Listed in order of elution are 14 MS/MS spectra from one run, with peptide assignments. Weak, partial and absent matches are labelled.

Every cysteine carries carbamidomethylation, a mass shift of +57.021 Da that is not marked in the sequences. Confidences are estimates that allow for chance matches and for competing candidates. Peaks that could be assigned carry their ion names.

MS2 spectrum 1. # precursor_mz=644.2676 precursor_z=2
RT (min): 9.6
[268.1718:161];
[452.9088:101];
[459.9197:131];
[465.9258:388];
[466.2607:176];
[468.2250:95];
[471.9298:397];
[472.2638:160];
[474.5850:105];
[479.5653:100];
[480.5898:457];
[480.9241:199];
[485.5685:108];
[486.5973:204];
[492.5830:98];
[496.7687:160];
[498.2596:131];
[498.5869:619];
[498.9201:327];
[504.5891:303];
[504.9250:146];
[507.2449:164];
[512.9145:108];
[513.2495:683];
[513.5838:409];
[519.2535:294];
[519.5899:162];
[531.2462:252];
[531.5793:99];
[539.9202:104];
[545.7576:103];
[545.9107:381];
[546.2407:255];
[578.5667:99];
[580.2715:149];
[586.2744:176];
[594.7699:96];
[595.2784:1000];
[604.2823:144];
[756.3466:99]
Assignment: no peptide assigned

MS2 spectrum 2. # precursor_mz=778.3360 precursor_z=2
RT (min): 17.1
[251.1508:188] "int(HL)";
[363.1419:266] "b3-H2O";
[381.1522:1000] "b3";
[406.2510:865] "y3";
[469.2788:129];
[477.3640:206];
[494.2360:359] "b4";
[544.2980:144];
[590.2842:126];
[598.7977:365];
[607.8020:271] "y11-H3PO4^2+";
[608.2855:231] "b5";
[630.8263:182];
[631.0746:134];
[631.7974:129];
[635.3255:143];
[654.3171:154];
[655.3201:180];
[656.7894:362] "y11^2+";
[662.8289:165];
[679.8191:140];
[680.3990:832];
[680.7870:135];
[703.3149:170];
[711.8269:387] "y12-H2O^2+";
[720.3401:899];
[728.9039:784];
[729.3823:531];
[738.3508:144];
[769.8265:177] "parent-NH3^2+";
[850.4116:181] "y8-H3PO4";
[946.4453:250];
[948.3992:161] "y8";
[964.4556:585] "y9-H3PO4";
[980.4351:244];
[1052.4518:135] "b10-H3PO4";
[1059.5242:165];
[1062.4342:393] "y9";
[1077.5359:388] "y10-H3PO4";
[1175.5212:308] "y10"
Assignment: DQHLNNSSSS[Phospho]PQR[Label:13C(6)] (confidence 70%); or DQHLNNSS[Phospho]SSPQR[Label:13C(6)] (confidence 10%); or DQHLNNSSS[Phospho]SPQR[Label:13C(6)] (confidence 5%)
The site of the modification is ambiguous.

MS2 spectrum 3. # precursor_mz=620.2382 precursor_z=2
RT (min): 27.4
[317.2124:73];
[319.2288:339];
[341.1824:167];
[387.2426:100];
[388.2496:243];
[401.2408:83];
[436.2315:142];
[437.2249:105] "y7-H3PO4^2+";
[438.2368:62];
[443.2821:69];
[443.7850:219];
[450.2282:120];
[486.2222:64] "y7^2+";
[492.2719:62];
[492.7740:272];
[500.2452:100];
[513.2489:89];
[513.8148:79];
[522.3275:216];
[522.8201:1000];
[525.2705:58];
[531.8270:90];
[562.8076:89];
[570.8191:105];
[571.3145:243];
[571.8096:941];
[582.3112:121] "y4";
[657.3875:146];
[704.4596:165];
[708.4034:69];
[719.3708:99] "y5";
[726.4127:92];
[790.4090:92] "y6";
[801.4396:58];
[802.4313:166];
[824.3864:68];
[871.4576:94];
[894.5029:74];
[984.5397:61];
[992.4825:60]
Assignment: S[Phospho]TT[Phospho]AHSWQR[Label:13C(6)] (confidence 55%); or ST[Phospho]T[Phospho]AHSWQR[Label:13C(6)] (confidence 15%)
The site of the modification is ambiguous.

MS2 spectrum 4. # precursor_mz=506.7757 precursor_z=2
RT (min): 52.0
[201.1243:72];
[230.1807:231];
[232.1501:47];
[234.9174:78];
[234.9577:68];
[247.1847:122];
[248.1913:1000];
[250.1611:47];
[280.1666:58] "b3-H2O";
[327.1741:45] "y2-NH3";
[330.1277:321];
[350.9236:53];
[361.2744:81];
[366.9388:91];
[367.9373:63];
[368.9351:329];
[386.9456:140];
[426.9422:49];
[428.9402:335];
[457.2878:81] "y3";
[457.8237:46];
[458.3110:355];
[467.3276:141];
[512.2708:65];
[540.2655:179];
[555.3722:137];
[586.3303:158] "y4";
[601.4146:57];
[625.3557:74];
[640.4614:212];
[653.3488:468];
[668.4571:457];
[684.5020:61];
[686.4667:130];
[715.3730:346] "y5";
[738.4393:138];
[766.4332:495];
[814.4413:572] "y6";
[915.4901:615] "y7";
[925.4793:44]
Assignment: PTVEELYR[Label:13C(6)] (confidence 99%)
Mods: a heavy SILAC label on R8
Bond coverage: 5 of 7

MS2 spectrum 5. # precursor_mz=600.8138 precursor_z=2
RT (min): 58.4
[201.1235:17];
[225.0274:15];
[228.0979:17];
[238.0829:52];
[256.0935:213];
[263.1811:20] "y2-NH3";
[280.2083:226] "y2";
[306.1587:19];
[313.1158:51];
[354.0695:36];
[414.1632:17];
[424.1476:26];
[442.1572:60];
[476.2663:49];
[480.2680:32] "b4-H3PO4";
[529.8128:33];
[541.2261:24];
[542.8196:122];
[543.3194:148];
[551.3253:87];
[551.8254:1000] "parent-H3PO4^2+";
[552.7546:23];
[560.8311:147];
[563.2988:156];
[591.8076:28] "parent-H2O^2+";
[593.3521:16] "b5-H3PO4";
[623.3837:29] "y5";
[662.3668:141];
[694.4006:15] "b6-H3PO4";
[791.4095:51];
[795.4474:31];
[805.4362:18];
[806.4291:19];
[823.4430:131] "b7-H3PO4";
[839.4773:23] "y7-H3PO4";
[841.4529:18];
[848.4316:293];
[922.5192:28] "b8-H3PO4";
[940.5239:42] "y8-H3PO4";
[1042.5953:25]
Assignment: R[Label:13C(6)]TFS[Phospho]LTEVR[Label:13C(6)] (confidence 90%); or R[Label:13C(6)]T[Phospho]FSLTEVR[Label:13C(6)] (confidence 10%)
The site of the modification is ambiguous.
Mods: a heavy SILAC label on R1, phosphorylation on S4 and a heavy SILAC label on R9
Bond coverage: 2 of 8

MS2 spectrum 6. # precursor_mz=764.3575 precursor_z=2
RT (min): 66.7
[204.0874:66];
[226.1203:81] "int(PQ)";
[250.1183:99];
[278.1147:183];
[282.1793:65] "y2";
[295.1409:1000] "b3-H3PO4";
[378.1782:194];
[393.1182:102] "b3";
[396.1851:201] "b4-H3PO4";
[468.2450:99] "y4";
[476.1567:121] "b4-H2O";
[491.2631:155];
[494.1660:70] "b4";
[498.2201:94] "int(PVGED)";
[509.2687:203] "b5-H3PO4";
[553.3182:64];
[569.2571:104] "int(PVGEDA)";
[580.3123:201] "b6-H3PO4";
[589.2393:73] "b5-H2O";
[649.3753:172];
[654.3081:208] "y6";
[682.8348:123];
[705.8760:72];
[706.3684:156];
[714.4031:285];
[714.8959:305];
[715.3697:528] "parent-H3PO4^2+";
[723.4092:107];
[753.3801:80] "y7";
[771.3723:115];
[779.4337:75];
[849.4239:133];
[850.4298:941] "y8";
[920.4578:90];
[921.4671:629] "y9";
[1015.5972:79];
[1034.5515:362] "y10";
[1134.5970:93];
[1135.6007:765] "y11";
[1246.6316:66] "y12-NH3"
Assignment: S[Phospho]PQTLAPVGEDAMK[Label:2H(4)] (confidence 99%)
Mods: phosphorylation on S1 and a SILAC label on K14
Bond coverage: 8 of 13

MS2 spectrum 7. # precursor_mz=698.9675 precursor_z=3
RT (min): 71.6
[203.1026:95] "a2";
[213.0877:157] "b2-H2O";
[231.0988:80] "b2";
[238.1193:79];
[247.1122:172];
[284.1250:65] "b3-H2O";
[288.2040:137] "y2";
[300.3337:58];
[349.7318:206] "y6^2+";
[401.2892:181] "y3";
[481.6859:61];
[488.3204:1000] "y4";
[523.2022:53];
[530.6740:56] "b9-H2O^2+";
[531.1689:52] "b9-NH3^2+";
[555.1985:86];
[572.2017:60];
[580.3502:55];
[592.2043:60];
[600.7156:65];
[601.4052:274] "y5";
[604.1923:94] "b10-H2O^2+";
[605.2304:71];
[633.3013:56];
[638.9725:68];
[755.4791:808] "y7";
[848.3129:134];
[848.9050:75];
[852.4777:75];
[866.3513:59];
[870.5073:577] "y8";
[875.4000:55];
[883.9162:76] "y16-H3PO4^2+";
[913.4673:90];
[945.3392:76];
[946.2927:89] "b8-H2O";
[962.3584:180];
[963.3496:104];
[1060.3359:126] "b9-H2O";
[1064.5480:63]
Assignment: ETADS[Phospho]HENNM[Oxidation]DGPISLIR (confidence 90%)
Mods: phosphorylation on S5 and oxidation on M10
Bond coverage: 8 of 17

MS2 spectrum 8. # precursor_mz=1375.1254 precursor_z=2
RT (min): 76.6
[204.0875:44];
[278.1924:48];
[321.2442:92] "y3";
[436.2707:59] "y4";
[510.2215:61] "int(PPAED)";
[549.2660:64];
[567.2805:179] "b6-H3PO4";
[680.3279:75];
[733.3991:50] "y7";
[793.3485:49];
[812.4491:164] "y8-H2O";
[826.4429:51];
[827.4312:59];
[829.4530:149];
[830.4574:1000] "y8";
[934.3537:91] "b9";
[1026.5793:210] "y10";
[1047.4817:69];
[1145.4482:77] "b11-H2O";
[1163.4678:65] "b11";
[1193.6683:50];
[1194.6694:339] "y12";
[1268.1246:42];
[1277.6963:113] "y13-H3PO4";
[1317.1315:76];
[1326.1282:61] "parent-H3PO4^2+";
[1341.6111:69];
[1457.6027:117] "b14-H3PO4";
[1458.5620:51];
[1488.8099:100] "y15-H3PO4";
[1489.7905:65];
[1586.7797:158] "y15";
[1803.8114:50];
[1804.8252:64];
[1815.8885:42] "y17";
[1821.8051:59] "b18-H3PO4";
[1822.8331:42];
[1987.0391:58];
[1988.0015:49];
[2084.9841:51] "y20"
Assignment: T[Phospho]PTPSTPGDTQPNT[Phospho]PAPVPPAEDGIK[Label:2H(4)] (confidence 45%); or TPT[Phospho]PSTPGDTQPNT[Phospho]PAPVPPAEDGIK[Label:2H(4)] (confidence 25%); or TPTPST[Phospho]PGDTQPNT[Phospho]PAPVPPAEDGIK[Label:2H(4)] (confidence 10%); or TPTPS[Phospho]TPGDTQPNT[Phospho]PAPVPPAEDGIK[Label:2H(4)] (confidence 10%)
The site of the modification is ambiguous.

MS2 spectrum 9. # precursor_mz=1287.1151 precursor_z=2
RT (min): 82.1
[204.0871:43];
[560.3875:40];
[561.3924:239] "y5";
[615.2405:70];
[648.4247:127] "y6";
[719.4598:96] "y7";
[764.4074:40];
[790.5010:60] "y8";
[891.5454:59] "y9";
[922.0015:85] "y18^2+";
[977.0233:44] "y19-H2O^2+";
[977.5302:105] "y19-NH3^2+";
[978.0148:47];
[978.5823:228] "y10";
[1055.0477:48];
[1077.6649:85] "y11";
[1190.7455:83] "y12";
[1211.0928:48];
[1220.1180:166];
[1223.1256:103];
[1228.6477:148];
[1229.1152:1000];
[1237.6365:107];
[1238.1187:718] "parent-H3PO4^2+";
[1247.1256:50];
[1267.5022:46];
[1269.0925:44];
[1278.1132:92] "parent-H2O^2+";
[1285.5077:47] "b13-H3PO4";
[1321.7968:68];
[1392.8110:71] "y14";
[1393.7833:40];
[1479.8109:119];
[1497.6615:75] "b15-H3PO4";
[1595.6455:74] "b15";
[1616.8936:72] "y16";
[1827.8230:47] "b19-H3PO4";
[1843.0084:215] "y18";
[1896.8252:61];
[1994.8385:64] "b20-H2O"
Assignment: S[Phospho]SSSSSQPEHSAMLVSTAASPSLIK[Label:2H(4)] (confidence 45%); or SS[Phospho]SSSSQPEHSAMLVSTAASPSLIK[Label:2H(4)] (confidence 15%); or SSS[Phospho]SSSQPEHSAMLVSTAASPSLIK[Label:2H(4)] (confidence 10%); or SSSS[Phospho]SSQPEHSAMLVSTAASPSLIK[Label:2H(4)] (confidence 10%)
The site of the modification is ambiguous.

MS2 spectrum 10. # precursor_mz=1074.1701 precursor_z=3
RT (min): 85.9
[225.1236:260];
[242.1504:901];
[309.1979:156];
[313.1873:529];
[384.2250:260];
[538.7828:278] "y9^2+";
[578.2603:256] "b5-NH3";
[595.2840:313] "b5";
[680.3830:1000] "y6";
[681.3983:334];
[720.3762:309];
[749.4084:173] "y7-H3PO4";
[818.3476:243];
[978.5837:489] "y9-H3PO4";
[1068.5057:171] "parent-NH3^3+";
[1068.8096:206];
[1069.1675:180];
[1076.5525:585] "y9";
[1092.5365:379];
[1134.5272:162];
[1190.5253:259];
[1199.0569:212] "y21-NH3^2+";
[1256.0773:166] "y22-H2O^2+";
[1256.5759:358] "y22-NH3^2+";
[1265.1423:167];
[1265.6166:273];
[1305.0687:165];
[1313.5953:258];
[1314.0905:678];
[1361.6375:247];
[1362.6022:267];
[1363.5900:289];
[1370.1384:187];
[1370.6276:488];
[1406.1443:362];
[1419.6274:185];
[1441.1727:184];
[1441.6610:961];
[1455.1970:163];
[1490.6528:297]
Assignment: QSHLEPDTFEATQDDMVTVPK[Label:2H(4)]S[Phospho]PPAYAR[Label:13C(6)] (confidence 60%)

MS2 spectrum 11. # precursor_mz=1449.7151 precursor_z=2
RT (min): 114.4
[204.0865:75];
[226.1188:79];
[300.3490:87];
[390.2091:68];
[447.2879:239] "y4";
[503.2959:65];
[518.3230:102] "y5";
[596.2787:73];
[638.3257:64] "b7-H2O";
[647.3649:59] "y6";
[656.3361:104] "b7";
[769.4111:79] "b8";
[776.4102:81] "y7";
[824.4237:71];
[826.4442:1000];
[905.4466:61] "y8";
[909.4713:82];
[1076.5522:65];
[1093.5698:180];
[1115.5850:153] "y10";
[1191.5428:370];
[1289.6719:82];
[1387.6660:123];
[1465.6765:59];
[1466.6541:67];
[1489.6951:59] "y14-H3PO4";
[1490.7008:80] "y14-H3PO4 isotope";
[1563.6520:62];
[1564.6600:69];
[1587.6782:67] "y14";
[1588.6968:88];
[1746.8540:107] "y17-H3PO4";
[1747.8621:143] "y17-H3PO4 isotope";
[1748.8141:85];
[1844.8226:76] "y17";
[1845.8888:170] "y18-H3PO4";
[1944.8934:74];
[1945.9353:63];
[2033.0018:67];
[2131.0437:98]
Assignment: LSAQGQAISVVGSLSSMS[Phospho]PLEEEAPQAK[Label:2H(4)] (confidence 70%); or LSAQGQAISVVGSLSS[Phospho]MSPLEEEAPQAK[Label:2H(4)] (confidence 10%); or LSAQGQAISVVGSLS[Phospho]SMSPLEEEAPQAK[Label:2H(4)] (confidence 10%)
The site of the modification is ambiguous.

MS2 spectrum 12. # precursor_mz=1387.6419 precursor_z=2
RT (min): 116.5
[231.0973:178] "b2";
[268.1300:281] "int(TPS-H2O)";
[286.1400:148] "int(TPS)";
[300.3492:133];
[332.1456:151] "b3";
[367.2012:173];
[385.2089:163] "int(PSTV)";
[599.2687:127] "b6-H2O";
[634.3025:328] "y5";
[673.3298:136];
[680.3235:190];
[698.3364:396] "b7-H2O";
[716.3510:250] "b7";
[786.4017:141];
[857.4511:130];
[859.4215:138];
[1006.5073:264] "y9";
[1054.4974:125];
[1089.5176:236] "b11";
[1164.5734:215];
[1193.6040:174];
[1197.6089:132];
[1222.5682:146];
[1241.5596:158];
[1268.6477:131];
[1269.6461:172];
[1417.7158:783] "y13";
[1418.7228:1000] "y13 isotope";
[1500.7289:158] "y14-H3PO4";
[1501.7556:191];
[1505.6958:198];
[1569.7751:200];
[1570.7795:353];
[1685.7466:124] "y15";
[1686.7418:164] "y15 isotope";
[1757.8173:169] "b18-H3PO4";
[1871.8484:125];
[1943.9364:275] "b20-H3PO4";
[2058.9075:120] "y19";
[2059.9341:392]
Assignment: TETPSTVSTNAST[Phospho]PQSVSSVVHYLAM (confidence 70%); or TETPSTVSTNAS[Phospho]TPQSVSSVVHYLAM (confidence 15%)
The site of the modification is ambiguous.

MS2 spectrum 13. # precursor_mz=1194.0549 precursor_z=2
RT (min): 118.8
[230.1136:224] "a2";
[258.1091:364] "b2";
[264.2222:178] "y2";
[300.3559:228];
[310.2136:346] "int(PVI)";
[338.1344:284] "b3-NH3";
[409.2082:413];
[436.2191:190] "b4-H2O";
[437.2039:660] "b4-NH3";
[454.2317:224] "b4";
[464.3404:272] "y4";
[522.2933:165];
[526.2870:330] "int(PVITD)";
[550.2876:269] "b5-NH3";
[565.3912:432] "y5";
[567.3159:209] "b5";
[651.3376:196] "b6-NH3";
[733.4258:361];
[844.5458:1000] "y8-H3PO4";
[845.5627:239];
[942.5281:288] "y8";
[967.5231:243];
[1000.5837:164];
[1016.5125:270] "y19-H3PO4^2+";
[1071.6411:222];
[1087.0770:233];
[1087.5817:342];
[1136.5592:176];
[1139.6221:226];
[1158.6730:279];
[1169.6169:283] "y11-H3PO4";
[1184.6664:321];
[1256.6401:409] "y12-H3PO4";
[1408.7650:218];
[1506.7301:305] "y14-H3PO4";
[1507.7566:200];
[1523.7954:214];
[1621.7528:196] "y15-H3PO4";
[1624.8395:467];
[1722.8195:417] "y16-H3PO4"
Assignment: QEPVITDSYSGST[Phospho]PS[Phospho]ITSLIK[Label:2H(4)] (confidence 60%); or QEPVITDSYSGS[Phospho]TPS[Phospho]ITSLIK[Label:2H(4)] (confidence 30%); or QEPVITDSYS[Phospho]GSTPS[Phospho]ITSLIK[Label:2H(4)] (confidence 5%)
The site of the modification is ambiguous.

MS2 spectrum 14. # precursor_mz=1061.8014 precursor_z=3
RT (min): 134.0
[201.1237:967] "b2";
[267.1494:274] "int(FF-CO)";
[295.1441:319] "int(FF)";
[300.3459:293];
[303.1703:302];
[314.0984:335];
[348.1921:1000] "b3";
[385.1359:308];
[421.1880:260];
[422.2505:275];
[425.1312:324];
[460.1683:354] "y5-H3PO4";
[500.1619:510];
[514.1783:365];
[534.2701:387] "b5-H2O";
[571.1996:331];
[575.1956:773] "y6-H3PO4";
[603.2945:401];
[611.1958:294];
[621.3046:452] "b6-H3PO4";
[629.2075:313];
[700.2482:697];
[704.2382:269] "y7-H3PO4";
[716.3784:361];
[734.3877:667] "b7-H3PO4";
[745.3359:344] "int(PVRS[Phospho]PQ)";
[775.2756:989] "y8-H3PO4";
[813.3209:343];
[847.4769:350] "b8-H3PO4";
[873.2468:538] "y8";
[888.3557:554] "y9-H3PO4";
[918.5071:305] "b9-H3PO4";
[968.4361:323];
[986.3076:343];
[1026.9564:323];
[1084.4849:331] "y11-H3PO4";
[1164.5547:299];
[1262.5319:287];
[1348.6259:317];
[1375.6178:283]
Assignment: SLFFGS[Phospho]ILAPVRS[Phospho]PQGPSPVLAEDS[Phospho]EGEG (confidence 50%); or SLFFGS[Phospho]ILAPVRSPQGPS[Phospho]PVLAEDS[Phospho]EGEG (confidence 25%); or SLFFGSILAPVRS[Phospho]PQGPS[Phospho]PVLAEDS[Phospho]EGEG (confidence 5%)
The site of the modification is ambiguous.

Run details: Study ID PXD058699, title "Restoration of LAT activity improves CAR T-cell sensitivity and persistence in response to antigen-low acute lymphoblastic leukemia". Organism: Homo sapiens. Recorded for this sample: strain: Jurkat (CD22BBz CAR clone) co-incubated with NALM6; material: cells; time: 15 min co-incubation; extract: phosphopeptides (TiO2 and Fe-NTA enrichment); fraction: high pH fraction 11. The digest was prepared with trypsin. Note that the data were acquired on Q Exactive HF-X with HCD fragmentation.